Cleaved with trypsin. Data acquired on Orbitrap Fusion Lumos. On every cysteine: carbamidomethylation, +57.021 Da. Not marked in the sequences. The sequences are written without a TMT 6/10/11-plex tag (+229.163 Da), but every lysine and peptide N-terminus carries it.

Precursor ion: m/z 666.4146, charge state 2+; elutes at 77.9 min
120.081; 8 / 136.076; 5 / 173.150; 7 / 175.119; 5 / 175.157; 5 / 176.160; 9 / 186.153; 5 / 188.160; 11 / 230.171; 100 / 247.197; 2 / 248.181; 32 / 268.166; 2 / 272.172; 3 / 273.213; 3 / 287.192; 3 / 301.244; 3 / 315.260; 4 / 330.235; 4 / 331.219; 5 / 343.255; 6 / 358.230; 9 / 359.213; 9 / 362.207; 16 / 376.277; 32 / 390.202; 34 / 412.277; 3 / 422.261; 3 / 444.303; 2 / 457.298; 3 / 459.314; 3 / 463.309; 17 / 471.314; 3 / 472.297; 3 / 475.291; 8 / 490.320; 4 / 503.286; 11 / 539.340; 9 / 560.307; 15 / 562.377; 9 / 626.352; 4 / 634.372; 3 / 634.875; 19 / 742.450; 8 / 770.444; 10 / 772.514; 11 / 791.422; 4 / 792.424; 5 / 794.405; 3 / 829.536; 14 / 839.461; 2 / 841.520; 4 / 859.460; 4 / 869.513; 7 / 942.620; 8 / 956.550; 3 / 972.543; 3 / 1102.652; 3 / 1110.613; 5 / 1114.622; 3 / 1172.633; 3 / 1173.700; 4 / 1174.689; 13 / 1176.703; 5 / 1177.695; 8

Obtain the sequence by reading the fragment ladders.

The neutral mass calculated from the precursor m/z 666.4146 and charge 2+ is 1330.815 Da.

y series, C-terminal end first, starting from the mass of water plus a proton (19.018):
y1 376.277: +357.259 = K(+229.16)
y2 463.309: +87.032 = S
y3 562.377: +99.068 = V
y5 772.514: +210.137 = a gap, perhaps L/I + P
y6 829.536: +57.022 = G
y7 942.620: +113.084 = L/I
From the final y ion to the whole peptide (MH+): 389.20 = C(+57.02) with the terminal +229.16

The b series goes from the N-terminus, and its starting value is a proton (1.007):
b1 390.202: +389.195 = C(+57.02) with the terminal +229.16
b2 503.286: +113.084 = L/I
b3 560.307: +57.021 = G
b5 770.444: +210.137 = a gap, perhaps L/I + P
b6 869.513: +99.069 = V
b7 956.550: +87.037 = S
From the final b ion to the whole peptide (MH+ minus water): 357.26 = K(+229.16)

These steps get as far as CLG<gap 210.137>VSK, leaving the gaps open. L stands for leucine or isoleucine, which have the same mass.

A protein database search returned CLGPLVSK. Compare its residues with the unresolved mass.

The gap of 210.137 is PL, calculated 210.137.
Whole peptide: calculated 1330.805 Da, measured 1330.815.

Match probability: 0.99
Interpreted peaks: 376.277: y1 | 463.309: y2 | 562.377: y3 | 772.514: y5 | 829.536: y6 | 942.620: y7 | 390.202: b1 | 503.286: b2 | 560.307: b3 | 770.444: b5 | 869.513: b6 | 956.550: b7 | 362.207: a1 | 475.291: a2 | 742.450: a5 | 841.520: a6 | 268.166: int(LGP) | 230.171: intact tag